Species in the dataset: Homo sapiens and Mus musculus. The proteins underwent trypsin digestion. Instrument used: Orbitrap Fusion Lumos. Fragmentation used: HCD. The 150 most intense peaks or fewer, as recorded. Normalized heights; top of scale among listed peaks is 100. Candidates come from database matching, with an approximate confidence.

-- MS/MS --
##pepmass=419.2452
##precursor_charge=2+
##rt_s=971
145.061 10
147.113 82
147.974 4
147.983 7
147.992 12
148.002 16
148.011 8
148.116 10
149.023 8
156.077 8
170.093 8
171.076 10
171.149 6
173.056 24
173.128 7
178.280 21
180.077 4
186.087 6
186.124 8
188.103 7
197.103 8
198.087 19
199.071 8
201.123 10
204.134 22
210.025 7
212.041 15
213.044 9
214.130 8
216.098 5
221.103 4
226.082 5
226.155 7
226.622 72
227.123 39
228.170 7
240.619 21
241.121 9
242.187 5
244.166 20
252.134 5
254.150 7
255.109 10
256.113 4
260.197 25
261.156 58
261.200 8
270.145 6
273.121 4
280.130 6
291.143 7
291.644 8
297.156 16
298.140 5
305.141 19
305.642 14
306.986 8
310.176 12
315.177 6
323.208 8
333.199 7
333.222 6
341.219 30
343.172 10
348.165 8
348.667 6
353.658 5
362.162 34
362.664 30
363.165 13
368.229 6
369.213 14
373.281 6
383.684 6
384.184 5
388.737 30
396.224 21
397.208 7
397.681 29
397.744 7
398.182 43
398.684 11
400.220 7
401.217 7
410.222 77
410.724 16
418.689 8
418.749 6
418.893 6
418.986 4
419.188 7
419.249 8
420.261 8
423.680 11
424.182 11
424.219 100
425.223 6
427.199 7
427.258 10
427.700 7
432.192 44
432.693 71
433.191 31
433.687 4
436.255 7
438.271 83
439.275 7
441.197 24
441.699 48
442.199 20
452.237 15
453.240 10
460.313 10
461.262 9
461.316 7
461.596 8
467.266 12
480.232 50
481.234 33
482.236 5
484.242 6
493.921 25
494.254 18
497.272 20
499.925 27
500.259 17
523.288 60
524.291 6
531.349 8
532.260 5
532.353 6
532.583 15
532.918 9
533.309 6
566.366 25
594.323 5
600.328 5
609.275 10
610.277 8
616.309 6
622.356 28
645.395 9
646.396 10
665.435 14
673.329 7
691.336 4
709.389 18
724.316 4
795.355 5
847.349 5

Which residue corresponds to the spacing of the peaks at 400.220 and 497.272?
Observed difference: 97.052. Matching residue: proline (P). Residue mass: 97.053.

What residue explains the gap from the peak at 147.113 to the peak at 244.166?
That is a gap of 97.053, so it matches proline (P) (residue mass 97.053).

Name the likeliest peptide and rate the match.
(carb)-EVKPPPK (confidence 0.85)

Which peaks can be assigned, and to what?
438.271: y4
147.113: y1
341.219: y3
566.366: y5
173.056: b1
244.166: y2
497.272: b4
665.435: y6
145.061: a1
420.261: y4-H2O
323.208: y3-H2O
419.249: precursor++
439.275: y4 iso1
226.155: y2-H2O
400.220: b3
333.222: y6++
594.323: b5

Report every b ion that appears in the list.
b1, b3, b4 and b5.